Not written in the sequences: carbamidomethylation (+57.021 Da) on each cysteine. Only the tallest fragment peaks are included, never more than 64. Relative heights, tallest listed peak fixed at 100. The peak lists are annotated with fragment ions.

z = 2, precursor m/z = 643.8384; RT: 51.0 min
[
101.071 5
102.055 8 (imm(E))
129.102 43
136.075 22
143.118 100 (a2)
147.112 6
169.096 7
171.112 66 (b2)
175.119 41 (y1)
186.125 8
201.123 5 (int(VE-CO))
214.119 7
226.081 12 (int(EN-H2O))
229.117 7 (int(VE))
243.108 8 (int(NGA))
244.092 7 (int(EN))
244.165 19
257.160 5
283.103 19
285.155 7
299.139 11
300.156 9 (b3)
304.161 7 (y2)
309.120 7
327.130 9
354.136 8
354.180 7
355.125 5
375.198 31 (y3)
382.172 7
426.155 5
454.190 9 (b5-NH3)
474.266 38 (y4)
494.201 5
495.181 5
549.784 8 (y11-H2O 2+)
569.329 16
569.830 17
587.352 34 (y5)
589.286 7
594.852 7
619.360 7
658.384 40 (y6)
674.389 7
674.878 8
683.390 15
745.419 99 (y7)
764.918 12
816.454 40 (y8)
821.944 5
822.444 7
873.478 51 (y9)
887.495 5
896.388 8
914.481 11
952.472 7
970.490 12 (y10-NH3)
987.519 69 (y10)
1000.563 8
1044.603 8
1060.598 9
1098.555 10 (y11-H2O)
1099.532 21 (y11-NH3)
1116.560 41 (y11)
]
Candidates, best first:
1. AVENGASAIVAER, secure
Modified residues: none
Molecular formula: C53H91N17O20
Bonds covered: 11 of 12
Precursor neutral mass: 1285.662 Da
Order not shown by the fragments: A1-V2

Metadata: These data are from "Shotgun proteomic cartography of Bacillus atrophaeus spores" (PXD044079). The biological material was derived from Bacillus atrophaeus ATCC 9372. Proteolysis was carried out with trypsin. Spectra from Q Exactive HF.